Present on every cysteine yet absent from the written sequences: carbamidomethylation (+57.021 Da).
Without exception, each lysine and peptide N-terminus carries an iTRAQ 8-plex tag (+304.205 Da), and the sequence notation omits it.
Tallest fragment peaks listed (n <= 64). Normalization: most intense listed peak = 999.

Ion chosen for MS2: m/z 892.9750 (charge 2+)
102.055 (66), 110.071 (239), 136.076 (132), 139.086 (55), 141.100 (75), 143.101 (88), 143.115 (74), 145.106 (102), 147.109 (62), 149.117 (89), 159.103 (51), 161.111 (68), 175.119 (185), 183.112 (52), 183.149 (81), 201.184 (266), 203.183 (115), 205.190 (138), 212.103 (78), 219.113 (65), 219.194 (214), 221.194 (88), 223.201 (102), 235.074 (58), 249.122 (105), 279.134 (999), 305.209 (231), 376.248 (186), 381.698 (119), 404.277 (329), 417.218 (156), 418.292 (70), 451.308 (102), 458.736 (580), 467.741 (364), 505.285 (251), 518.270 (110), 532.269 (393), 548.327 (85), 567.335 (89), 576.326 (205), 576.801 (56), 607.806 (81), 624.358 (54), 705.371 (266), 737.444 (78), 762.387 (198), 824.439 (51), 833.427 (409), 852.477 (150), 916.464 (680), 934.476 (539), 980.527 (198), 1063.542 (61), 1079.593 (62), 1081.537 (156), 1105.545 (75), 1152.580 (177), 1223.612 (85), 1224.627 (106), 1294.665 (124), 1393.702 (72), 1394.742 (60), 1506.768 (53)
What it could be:
#1 AEAEGATFAAAVLPY (near certain)
PTMs: only the fixed ones | Formula: C75[13C]7H125N18[15N]O25 | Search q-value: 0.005 | Protein: Iron starvation induced protein (ISIP2A, B7FYL2) | Organism: Phaeodactylum tricornutum | Cleavage: one end was not made by the enzyme
Explained peaks: 279.13 y(2) +PY; 376.25 b(1) +A; 505.29 b(2) +E; 576.33 b(3) +A; 705.37 b(4) +E; 762.39 b(5) +G; 833.43 b(6) +A; 934.48 b(7) +T; 1081.54 b(8) +F; 1152.58 b(9) +A; 1223.61 b(10) +A; 1294.67 b(11) +A; 1393.70 b(12) +V; 916.46 b(7)-H2O; 1063.54 b(8)-H2O; 548.33 a(3); 219.11 internal FA; 249.12 internal TF; 102.06 immonium E; 136.08 immonium Y; 305.21 whole tag

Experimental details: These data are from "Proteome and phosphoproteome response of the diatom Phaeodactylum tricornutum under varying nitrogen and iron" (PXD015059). The sample analysed here came from Phaeodactylum tricornutum. Conditions of this sample: material: cells. Proteolysis: trypsin. For these measurements the instrument was LTQ Orbitrap Velos.